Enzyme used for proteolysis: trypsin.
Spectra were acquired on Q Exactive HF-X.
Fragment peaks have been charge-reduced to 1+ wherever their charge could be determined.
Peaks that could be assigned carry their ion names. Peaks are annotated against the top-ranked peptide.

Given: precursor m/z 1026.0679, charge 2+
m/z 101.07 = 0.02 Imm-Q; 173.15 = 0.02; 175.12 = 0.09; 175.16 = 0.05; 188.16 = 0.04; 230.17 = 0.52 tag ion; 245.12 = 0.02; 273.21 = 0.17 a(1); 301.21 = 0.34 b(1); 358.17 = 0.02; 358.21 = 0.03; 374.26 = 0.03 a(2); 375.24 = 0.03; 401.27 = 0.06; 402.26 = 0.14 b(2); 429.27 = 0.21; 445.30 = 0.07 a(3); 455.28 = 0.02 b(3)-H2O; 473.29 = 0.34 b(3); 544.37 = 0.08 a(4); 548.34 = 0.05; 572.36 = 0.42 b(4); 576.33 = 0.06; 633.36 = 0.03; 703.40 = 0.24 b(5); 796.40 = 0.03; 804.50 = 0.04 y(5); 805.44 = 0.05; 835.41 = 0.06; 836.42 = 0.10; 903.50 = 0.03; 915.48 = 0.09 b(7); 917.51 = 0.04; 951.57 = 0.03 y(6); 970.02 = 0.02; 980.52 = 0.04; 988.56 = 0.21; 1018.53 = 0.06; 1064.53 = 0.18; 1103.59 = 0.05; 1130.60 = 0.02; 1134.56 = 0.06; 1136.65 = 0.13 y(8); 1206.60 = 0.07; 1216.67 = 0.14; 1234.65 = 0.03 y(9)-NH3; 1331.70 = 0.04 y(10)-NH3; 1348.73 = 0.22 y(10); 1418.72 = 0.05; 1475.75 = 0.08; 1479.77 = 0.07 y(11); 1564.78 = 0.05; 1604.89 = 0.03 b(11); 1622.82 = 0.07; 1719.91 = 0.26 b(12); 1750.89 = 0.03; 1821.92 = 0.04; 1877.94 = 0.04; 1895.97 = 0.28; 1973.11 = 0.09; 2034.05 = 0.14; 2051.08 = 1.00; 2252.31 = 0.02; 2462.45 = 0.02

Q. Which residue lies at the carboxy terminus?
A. L/I, that is, leucine or isoleucine.

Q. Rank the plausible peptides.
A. [TMT6plex]-ATAVMPDGQFK[TMT6plex]DISL
Estimated confidence: almost certain, 99%

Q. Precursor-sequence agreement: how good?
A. Calculated m/z 1026.0660 implies an error of +1.8 ppm.

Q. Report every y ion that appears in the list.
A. y5, y6, y8, y10 and y11.

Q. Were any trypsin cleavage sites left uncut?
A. Missed cleavage count: 1; located after K11.